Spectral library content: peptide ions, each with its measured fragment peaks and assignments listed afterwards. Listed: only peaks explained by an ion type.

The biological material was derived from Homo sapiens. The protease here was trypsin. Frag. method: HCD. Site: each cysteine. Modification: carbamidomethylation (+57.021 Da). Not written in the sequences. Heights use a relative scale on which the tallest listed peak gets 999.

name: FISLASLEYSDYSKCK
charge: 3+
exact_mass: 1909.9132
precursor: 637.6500
mass_to_charge: [102.0551, 120.0807, 129.1021, 130.0863, 136.0754, 147.1124, 233.1641, 254.1499, 261.1585, 272.1598, 307.1435, 522.2691, 685.3317, 887.3914, 1050.4515, 1179.4858]
RelativeIntensity: [160, 894, 999, 163, 450, 179, 360, 56, 58, 70, 71, 65, 56, 33, 103, 57]
ion: ["imm E", "imm F", "y1-H2O", "y1-NH3", "imm Y", "y1", "a2", "internal SLA-H2O", "b2", "internal SLA", "y2", "y4", "y5", "y7", "y8", "y9"]
Confidence: good

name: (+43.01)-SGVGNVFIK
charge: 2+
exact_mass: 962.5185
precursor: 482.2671
mass_to_charge: [120.0812, 129.1026, 130.0866, 131.0454, 147.1131, 170.0564, 188.0672, 242.1866, 259.1406, 260.1974, 271.1406, 287.1351, 361.1866, 407.2663, 418.2092, 506.3345, 557.2700, 620.3795, 677.3993, 776.4750, 833.4898]
RelativeIntensity: [159, 415, 162, 76, 277, 199, 56, 58, 173, 215, 340, 62, 41, 215, 213, 71, 58, 91, 999, 114, 176]
ion: ["imm F", "y1-H2O", "y1-NH3", "b1", "y1", "b2-H2O", "b2", "y2-H2O", "a3", "y2", "internal VGN", "b3", "internal NVF", "y3", "internal GNVF", "y4", "b6", "y5", "y6", "y7", "y8"]
Confidence: firm

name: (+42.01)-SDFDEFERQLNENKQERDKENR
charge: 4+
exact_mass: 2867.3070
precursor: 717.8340
mass_to_charge: [120.0806, 130.0498, 175.1188, 227.0661, 235.1074, 245.0758, 263.1016, 272.1345, 289.1617, 364.1498, 378.1290, 392.1447, 409.2166, 507.1732, 546.2977, 653.0014, 653.3365, 658.8373, 696.0162, 696.3533, 745.0380, 771.3668, 771.8684, 780.3784, 788.0536, 826.3960, 836.9180, 837.4216, 875.4190, 891.9431, 913.7604]
RelativeIntensity: [554, 180, 165, 416, 534, 79, 160, 59, 322, 73, 203, 138, 127, 88, 229, 139, 221, 231, 119, 203, 436, 61, 75, 203, 465, 999, 82, 98, 495, 69, 377]
ion: ["imm F", "b1", "y1", "b2-H2O", "internal DF-CO", "b2", "internal DF", "y2-NH3", "y2", "a3", "internal DFD", "b3", "y6++", "b4", "y4", "y15+++", "y15+++ isotope", "y10++", "y16+++", "y16+++ isotope", "y17+++", "y12-H2O++", "y12-NH3++", "y12++", "y18+++", "y19+++", "y13++", "y13++ isotope", "y20+++", "y14-H2O++", "y21+++"]
Confidence: firm